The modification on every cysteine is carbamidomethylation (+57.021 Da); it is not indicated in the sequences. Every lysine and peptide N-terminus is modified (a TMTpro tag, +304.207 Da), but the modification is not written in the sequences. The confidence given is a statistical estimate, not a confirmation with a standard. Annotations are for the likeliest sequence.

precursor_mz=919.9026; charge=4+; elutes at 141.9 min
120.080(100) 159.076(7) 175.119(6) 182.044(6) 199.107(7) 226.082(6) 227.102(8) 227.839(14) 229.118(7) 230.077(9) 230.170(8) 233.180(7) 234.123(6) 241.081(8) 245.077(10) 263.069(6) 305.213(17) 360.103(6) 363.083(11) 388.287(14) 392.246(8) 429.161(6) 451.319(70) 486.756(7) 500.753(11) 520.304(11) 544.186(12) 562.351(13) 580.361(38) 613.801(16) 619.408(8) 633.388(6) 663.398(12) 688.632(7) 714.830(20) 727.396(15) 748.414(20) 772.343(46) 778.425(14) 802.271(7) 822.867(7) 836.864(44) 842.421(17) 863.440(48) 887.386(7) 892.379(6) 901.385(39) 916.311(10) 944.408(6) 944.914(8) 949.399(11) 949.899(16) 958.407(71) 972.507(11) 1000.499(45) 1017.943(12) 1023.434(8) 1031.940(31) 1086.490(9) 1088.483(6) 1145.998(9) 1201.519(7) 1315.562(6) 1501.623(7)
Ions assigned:
* 120.080 = immonium F
* 958.407 = b14^2+
* 451.319 = y1
* 863.440 = b5
* 772.343 = b11^2+
* 1000.499 = b6
* 836.864 = b12^2+
* 901.385 = b13^2+
* 580.361 = y2
* 1031.940 = b15^2+
* 714.830 = b10^2+
* 748.414 = b4
* 842.421 = y4
* 305.213 = cleaved tag
* 949.899 = b14-NH3^2+
* 613.801 = b8^2+
* 727.396 = y3
* 778.425 = y4-CH4SO
* 562.351 = y2-H2O
* 663.398 = y3-CH4SO
* 544.186 = internal PESDD
* 520.304 = b2
* 949.399 = b14-H2O^2+
* 500.753 = b6^2+
* 972.507 = a6
* 245.077 = internal DE
* 1086.490 = y6
* 230.077 = internal ND
* 1145.998 = b17^2+
* 227.102 = internal PE
* 392.246 = b1
* 1023.434 = b15-NH3^2+
* 199.107 = internal PE-CO
* 1201.519 = y7
* 1501.623 = y10
* 229.118 = internal LD
* 1315.562 = y8
* 360.103 = internal DDE
* 429.161 = internal PESD
* 1088.483 = b16^2+
* 633.388 = b3
* 892.379 = b13-H2O^2+
* 263.069 = internal DM[+15.9949]
Top hit: SQLDDHPESDDEENFIDANDDEDM[+15.9949]EK [0.99]
Calculated monoisotopic mass: 3675.5775 Da | Precursor error: +1.0 ppm | Bond coverage: 22 of 25 | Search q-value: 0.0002 | From protein: CCAAT/enhancer-binding protein zeta (CEBPZ, Q03701) | Position in protein: 621-646 | Organism: Homo sapiens | Measured neutral mass: 3675.581 Da | Residues whose order the peaks leave open: P7-E8, S9-D10, D21-E22

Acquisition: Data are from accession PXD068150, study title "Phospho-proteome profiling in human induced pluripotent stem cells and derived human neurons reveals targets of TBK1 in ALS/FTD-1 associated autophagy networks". Species sampled: Homo sapiens. Sample details: method: TMTpro 18-plex, Orbitrap HCD MS2. Proteins were proteolysed with trypsin. Fragmentation mode: HCD.